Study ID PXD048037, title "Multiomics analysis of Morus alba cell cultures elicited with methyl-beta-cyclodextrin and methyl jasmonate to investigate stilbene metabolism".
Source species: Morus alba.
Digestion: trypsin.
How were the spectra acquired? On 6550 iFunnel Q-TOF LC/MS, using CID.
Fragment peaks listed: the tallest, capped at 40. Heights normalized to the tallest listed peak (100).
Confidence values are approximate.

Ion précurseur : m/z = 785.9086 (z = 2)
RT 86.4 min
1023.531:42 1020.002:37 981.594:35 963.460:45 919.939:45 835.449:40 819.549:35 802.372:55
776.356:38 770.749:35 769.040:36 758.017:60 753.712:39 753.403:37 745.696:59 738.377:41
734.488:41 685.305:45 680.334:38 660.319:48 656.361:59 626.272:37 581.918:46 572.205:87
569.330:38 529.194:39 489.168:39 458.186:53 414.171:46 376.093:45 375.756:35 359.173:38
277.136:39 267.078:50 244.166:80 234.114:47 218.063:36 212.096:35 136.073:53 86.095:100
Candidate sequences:
- [Carbamyl]-DC[Carbamidomethyl]GLTIVLSPEVPK: high, 90%
Mods: carbamylation on the N-terminus and carbamidomethylation on C2
Precursor error: -2.9 ppm
Explained intensity: 31%
Observed mass: 1569.803 Da
Peak assignments: imm(L/I) 86.095, y2 244.166, b3 376.093, b4 489.168, y5 569.330, b5-H2O 572.205, y6 656.361, b6-H2O 685.305, b7 802.372, y9 981.594